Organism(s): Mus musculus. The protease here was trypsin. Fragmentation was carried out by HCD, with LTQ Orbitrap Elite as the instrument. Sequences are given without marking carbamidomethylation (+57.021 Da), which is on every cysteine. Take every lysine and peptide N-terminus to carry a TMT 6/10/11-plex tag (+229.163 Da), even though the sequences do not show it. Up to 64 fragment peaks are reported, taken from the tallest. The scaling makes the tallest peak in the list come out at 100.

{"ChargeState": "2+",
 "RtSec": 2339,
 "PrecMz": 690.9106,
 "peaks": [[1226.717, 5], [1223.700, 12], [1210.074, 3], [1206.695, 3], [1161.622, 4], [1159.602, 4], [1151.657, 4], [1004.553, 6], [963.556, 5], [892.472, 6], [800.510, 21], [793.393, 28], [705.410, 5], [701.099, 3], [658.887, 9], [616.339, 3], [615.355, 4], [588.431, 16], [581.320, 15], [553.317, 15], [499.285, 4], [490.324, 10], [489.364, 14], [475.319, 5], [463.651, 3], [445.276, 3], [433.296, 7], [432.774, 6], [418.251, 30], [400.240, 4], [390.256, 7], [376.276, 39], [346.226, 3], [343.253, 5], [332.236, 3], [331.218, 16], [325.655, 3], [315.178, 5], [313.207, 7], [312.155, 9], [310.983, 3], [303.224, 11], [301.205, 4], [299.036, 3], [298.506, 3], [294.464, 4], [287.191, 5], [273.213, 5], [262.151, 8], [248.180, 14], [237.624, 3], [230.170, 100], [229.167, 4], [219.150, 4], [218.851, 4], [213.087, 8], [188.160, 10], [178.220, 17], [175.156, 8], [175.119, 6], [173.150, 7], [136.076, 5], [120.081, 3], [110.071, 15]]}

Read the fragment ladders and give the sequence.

For precursor m/z 690.9106 and charge 2+: neutral mass 1379.807 Da.

Here is the y series, read from the C-terminus and starting from water plus a proton (19.018):
y1 376.276: +357.258 = K(+229.16)
y2 489.364: +113.088 = L/I
y3 588.431: +99.067 = V
y5 800.510: +212.079 = tentatively D + P, order unknown
Spacing between the final y ion and MH+: 580.30 = a gap of unknown composition

b ions read from the N-terminal end; the starting point is a proton (1.007):
b1 331.218: +330.211 = T with the terminal +229.16
b2 418.251: +87.033 = S
b3 581.320: +163.069 = Y
b5 793.393: +212.073 = tentatively D + P, order unknown
b6 892.472: +99.079 = V
Going from the last b ion to the whole peptide (MH+ minus water): 470.33 = tentatively K(+229.16) + L/I, order unknown

Reading, N- to C-terminus: TSY[212.073]VLK (unresolved stretches are given as masses). L = Leu or Ile.

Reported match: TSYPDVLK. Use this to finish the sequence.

Gap 212.073 -> PD (212.080)
Peptide mass: 1379.807 Da (calculated).

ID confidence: secure
Peak labels:
136.076	immonium Y
230.170	intact tag
303.224	a1
312.155	int. PDV
331.218	b1
376.276	y1
390.256	a2
400.240	b2-H2O
418.251	b2
489.364	y2
553.317	a3
581.320	b3
588.431	y3
793.393	b5
800.510	y5
892.472	b6